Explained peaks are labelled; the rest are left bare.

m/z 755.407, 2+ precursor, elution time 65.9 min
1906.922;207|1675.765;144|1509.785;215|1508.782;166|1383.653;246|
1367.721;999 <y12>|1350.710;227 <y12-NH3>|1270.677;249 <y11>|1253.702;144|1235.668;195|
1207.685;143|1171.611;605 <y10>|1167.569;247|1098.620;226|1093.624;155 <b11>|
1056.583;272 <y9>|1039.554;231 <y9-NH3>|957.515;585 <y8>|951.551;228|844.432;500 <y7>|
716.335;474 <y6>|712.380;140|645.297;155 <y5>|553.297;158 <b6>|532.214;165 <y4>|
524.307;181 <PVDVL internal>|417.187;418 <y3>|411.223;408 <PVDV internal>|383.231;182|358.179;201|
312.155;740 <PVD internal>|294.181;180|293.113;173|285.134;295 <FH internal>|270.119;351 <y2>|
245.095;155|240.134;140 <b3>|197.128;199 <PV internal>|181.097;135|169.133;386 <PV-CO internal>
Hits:
  AAPVDVLKALDFHN, almost certain, 99%
Modifications: none
Chemical formula: C69H108N18O20
Explained intensity: 70%
Backbone bonds with an ion: 11 of 13
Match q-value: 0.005
Protein: Collagen alpha-1(XI) chain (COL11A1, P12107)
Location: 36-49
Species: Homo sapiens
Precursor neutral mass: 1508.799 Da

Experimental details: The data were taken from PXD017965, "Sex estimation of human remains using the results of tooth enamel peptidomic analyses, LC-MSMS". The specimen is from Homo sapiens. Sample details: material: tooth enamel (archaeological remains). Measurement was carried out with no protease digestion. Measurements were performed with Q Exactive as the instrument.